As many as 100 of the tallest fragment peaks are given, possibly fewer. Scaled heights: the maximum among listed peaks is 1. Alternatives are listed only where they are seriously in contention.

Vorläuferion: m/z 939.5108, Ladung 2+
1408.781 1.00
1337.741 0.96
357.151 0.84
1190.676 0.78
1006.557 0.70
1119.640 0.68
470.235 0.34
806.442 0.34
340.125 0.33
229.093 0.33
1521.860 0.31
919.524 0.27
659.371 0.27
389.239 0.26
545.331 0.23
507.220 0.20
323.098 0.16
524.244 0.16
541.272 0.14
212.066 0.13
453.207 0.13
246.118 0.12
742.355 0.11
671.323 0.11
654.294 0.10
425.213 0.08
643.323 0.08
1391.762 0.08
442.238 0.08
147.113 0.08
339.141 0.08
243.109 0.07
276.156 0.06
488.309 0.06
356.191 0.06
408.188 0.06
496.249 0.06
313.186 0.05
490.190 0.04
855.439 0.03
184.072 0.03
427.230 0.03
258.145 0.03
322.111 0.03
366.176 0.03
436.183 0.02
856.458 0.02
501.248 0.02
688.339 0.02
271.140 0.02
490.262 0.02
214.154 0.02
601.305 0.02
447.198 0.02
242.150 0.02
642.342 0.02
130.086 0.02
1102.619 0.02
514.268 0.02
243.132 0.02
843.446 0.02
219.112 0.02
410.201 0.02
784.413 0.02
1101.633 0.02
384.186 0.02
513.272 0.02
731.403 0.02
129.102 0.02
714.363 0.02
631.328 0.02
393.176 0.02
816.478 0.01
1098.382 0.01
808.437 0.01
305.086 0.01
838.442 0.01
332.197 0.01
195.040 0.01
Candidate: NNQLAFALSLFNGVLEK (prob. 99%)
Error: +1.3 ppm; Intensity explained: 86%; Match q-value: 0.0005; Protein match: Transcription antitermination protein NusB (nusB, O24853); Position in protein: 40-56; Measured neutral mass: 1877.007 Da; Residues whose order the peaks leave open: none
Ion assignments:
y1 147.113
y2 276.156
y3 389.239
y4 488.309
y5 545.331
y6 659.371
y7 806.442
y8 919.524
y9 1006.557
y10 1119.640
y11 1190.676
y12 1337.741
y13 1408.781
y14 1521.860
b2 229.093
b3 357.151
b4 470.235
b5 541.272
b6 688.339
y1-H2O 129.102
y1-NH3 130.086
y2-H2O 258.145
y6-NH3 642.342
y10-H2O 1101.633
y10-NH3 1102.619
y13-NH3 1391.762
b2-NH3 212.066
b3-H2O 339.141
b3-NH3 340.125
b4-NH3 453.207
b5-NH3 524.244
b7-NH3 742.355
b8-NH3 855.439
a4 442.238
int(QL-CO) 214.154
int(AF) 219.112
int(QL) 242.150
int(NQ) 243.109
int(LE) 243.132
int(NGV) 271.140
int(QLA) 313.186
int(LAF) 332.197
int(NQL) 356.191
int(NQLA) 427.230

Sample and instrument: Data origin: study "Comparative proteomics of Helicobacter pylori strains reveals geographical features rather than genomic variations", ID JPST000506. Sample conditions: organism: Helicobacter pylori. Digestion of the proteins employed trypsin.